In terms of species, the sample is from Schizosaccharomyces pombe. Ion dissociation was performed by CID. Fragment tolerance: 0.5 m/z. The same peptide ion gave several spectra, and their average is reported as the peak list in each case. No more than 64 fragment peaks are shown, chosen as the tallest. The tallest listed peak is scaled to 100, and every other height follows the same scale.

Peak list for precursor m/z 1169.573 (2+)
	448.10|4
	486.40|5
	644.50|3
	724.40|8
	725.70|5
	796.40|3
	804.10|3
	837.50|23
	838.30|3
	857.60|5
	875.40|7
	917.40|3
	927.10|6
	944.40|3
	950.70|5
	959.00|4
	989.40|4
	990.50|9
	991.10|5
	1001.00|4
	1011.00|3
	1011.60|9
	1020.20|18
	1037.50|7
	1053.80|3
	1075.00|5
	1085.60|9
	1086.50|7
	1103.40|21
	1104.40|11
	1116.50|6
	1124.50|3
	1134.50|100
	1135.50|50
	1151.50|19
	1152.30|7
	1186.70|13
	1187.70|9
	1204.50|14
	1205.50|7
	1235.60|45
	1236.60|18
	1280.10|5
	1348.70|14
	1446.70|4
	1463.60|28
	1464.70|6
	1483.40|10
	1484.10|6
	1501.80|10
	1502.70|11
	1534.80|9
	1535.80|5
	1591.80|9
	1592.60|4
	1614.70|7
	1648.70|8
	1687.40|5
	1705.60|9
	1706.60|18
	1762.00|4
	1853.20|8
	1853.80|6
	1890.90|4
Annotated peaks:
* 1134.50 = y10
* 1135.50 = y10 iso1
* 1235.60 = y11
* 1463.60 = y13
* 837.50 = y7
* 1103.40 = b10
* 1236.60 = y11 iso1
* 1020.20 = y19^2
* 1348.70 = y12
* 1204.50 = b11
* 1186.70 = b11-H2O
* 1104.40 = b10 iso1
* 1502.70 = b14 iso1
* 1501.80 = b14
* 1085.60 = b10-H2O
* 1705.60 = y17
* 1534.80 = y14
* 1187.70 = b11-H2O iso1
* 1591.80 = y15
* 990.50 = b9
* 724.40 = y6
* 1648.70 = y16
* 875.40 = b8
* 1086.50 = b10-H2O iso1
* 1614.70 = b15
* 1037.50 = y9
* 1205.50 = b11 iso1
* 1464.70 = y13 iso1
* 1116.50 = y10-H2O
* 927.10 = y18^2
* 857.60 = b8-H2O
* 1535.80 = y14 iso1
* 950.70 = y8
* 486.40 = b3
* 1890.90 = b17
* 448.10 = y4
* 1762.00 = b16
* 1446.70 = y13-NH3
* 796.40 = y15^2
Putative peptide: IWWFGGGADLTPSILFEEDGK
Match confidence: 0.99
Not ruled out: none found
Elemental formula: C111H156N24O32
Intensity explained: 78%
Order taken from the database: I1-W2, E18-K21